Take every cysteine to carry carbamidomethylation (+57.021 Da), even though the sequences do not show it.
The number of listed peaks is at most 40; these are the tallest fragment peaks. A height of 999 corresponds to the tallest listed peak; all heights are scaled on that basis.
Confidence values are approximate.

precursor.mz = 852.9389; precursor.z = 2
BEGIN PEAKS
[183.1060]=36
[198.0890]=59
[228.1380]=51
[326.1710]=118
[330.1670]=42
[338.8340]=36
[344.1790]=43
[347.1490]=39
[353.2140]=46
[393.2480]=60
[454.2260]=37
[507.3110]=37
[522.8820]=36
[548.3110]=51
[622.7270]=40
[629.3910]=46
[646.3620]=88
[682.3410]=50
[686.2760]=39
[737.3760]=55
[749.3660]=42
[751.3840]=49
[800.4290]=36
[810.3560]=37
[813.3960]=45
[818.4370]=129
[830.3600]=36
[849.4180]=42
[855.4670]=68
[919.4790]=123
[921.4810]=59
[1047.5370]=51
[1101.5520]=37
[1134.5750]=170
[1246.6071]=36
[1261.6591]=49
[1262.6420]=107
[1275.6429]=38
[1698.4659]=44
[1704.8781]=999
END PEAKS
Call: ITEVQSQTTATVAEAR - fairly confident
PTMs: none; Calculated mass: 1703.8690 Da; Precursor error: -3.4 ppm; Intensity explained: 61%; Bonds covered: 7 of 15; Protein: Transducer protein CosT (cosT, Q9HP84); Protein positions: 674-689; Protein's organism: Halobacterium salinarum; Observed mass: 1703.863 Da
Explained peaks:
BEGIN PEAKS
[183.1060]=36 = ?
[198.0890]=59 = ?
[228.1380]=51 = ?
[326.1710]=118 = b3-H2O+
[330.1670]=42 = internal TEV
[338.8340]=36 = ?
[344.1790]=43 = b3+
[347.1490]=39 = ?
[353.2140]=46 = ?
[393.2480]=60 = ?
[454.2260]=37 = ?
[507.3110]=37 = ?
[522.8820]=36 = ?
[548.3110]=51 = ?
[622.7270]=40 = ?
[629.3910]=46 = ?
[646.3620]=88 = y6+
[682.3410]=50 = ?
[686.2760]=39 = ?
[737.3760]=55 = y14-NH3++
[749.3660]=42 = ?
[751.3840]=49 = ?
[800.4290]=36 = y8-H2O+
[810.3560]=37 = ?
[813.3960]=45 = ?
[818.4370]=129 = y8+
[830.3600]=36 = ?
[849.4180]=42 = ?
[855.4670]=68 = ?
[919.4790]=123 = y9+
[921.4810]=59 = ?
[1047.5370]=51 = y10+
[1101.5520]=37 = ?
[1134.5750]=170 = y11+
[1246.6071]=36 = ?
[1261.6591]=49 = ?
[1262.6420]=107 = y12+
[1275.6429]=38 = ?
[1698.4659]=44 = ?
[1704.8781]=999 = parent+
END PEAKS

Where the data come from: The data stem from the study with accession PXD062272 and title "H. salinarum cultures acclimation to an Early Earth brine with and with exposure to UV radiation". The sample was sourced from Halobacterium salinarum NRC-1. Conditions of this sample: strain: NRC-1; material: cell envelope extract; extract: cell envelope proteins, tryptic digest. The sample was digested using trypsin. Acquisition was done on maXis.